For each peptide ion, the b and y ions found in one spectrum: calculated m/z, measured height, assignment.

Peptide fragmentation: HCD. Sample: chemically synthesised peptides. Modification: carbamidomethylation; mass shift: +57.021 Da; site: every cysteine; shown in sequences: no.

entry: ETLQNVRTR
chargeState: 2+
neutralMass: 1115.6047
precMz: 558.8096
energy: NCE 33
productMz: [175.12,231.10,276.17,387.22,443.76,494.29,645.38,773.44,841.45,942.50]
rel_int: [50,25,25,17,33,100,17,17,17,17]
label: ["y1+","b2+","y2+","y6++","y7++","y8++","y5+","y6+","b7+","b8+"]

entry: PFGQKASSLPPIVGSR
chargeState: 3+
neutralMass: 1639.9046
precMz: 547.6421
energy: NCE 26
productMz: [245.13,314.69,319.17,363.22,418.24,430.21,458.75,507.27,531.32,558.30,628.38,698.90,716.37,725.43,772.43,803.40,916.49,1012.58]
rel_int: [3,8,3,100,6,3,6,4,4,2,45,5,2,41,4,3,30,1]
label: ["b2+","y6++","y3+","y7++","y4+","b4+","b9++","b10++","y5+","b5+","y6+","y14++","b7+","y7+","y15++","b8+","b9+","y10+"]

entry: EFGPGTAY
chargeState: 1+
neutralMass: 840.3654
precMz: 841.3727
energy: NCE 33
productMz: [182.08,253.12,334.14,354.17,411.19,431.19,488.21,508.24,565.26,589.26,660.30,712.33]
rel_int: [11,12,4,10,4,3,6,100,50,8,6,3]
label: ["y1+","y2+","b3+","y3+","y4+","b4+","b5+","y5+","y6+","b6+","b7+","y7+"]

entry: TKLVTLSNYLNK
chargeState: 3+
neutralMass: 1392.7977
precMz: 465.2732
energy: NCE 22
productMz: [147.11,230.15,261.16,269.16,272.18,326.18,328.72,343.23,369.69,372.24,374.24,426.23,429.26,442.30,476.76,510.79,537.30,543.35,624.35,646.88,651.35,656.43,738.38,743.47,851.46,857.51,952.51,1020.57]
rel_int: [5,9,17,5,9,6,9,4,23,9,34,9,2,21,6,3,39,55,1,2,52,28,100,7,11,8,3,2]
label: ["y1+","b2+","y2+","y4++","b5++","y5++","b6++","b3+","y6++","b7++","y3+","y7++","b8++","b4+","y8++","b9++","y4+","b5+","b11++","y11++","y5+","b6+","y6+","b7+","y7+","b8+","y8+","b9+"]

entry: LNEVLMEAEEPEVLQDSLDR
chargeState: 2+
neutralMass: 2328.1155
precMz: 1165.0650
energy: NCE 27
productMz: [175.12,228.13,290.15,357.18,403.23,456.25,490.26,569.33,605.29,700.37,733.35,829.41,846.43,900.45,945.50,1029.49,1074.54,1158.53,1171.60,1300.64,1429.68,1500.72,1629.76,1760.80,1873.88]
rel_int: [8,10,4,25,3,27,11,15,10,10,11,9,20,9,6,11,3,16,100,29,27,33,23,20,10]
label: ["y1+","b2+","y2+","b3+","y3+","b4+","y4+","b5+","y5+","b6+","y6+","b7+","y7+","b8+","y8+","b9+","y9+","b10+","y10+","y11+","y12+","y13+","y14+","y15+","y16+"]

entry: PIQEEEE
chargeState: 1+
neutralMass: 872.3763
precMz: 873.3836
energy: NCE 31
productMz: [148.06,211.14,339.20,468.25,597.29,663.25,726.33]
rel_int: [10,44,100,51,45,20,34]
label: ["y1+","b2+","b3+","b4+","b5+","y5+","b6+"]

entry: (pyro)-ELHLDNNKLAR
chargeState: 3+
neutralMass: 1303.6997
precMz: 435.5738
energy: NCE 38
productMz: [175.12,225.12,244.17,246.16,358.21,359.24,362.18,415.73,472.27,475.27,487.34,590.29,601.38,704.34,715.42,818.38,830.45,943.53]
rel_int: [64,4,11,64,5,100,96,7,5,14,21,24,7,9,5,2,6,2]
label: ["y1+","b2+","y4++","y2+","y6++","y3+","b3+","y7++","y8++","b4+","y4+","b5+","y5+","b6+","y6+","b7+","y7+","y8+"]

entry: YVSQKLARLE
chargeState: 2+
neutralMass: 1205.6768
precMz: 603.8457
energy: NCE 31
productMz: [148.06,261.14,263.14,350.17,365.23,417.25,429.26,472.78,473.78,478.23,488.28,522.31,530.32,601.37,606.32,719.41,729.46,790.45,857.52,944.55,946.55,1043.62]
rel_int: [8,2,37,7,5,9,4,100,20,4,25,24,9,50,3,6,35,2,15,75,1,2]
label: ["y1+","y2+","b2+","b3+","y6++","y3+","y7++","y8++","b8++","b4+","y4+","y9++","b9++","y5+","b5+","b6+","y6+","b7+","y7+","y8+","b8+","y9+"]

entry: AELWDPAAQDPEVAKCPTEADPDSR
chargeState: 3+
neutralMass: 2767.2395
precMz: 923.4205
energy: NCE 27
productMz: [175.12,201.09,262.15,314.17,474.23,500.25,574.24,589.26,615.28,638.29,660.29,673.80,723.34,783.37,789.34,836.39,854.40,890.39,893.90,957.93,987.44,993.45,1028.97,1077.49,1135.01,1147.47,1228.05,1275.56,1284.59,1346.60,1445.67,1671.76,1786.79]
rel_int: [1,37,23,28,40,10,2,2,15,2,3,3,2,3,2,25,2,2,8,7,16,11,8,100,33,10,14,3,4,5,1,10,1]
label: ["y1+","b2+","y2+","b3+","y4+","b4+","y10++","y5+","b5+","y11++","y6+","y12++","y13++","b7+","y7+","y15++","b8+","y8+","y16++","y17++","y9+","y18++","y19++","y20++","y21++","y10+","y22++","y11+","y23++","y12+","y13+","y15+","y16+"]